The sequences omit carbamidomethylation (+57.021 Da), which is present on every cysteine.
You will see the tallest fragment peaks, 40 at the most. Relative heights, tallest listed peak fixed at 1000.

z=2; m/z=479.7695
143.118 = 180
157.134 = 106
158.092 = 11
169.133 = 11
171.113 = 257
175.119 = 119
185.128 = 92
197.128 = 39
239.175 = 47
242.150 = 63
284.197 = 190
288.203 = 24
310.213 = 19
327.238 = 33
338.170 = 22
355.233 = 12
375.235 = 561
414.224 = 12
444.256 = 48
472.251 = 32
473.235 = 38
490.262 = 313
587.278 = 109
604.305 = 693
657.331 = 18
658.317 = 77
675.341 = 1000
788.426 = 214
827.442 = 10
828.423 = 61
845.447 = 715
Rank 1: GIIANDSLR
Probability: 0.70
Alternatives: other (confidence 0.30)
Observed mass: 957.524 Da
Annotated peaks: a2 (143.118), internal IA-CO (157.134), y1-NH3 (158.092), b2 (171.113), y1 (175.119), internal IA (185.128), b3 (284.197), y2 (288.203), a4 (327.238), b4 (355.233), y3 (375.235), y4-H2O (472.251), y4-NH3 (473.235), y4 (490.262), y5-NH3 (587.278), y5 (604.305), y6-H2O (657.331), y6-NH3 (658.317), y6 (675.341), y7 (788.426)

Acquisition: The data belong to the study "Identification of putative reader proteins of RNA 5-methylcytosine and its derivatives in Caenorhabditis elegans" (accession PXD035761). Sample species: Caenorhabditis elegans. Sample details: material: whole worm lysate, RNA bait pulldown; time: gravid adult; medium: NGM plates with E. coli HB101. The proteins had been digested by trypsin. For these measurements the instrument was Q Exactive. Fragment peaks have been charge-reduced to 1+ wherever their charge could be determined.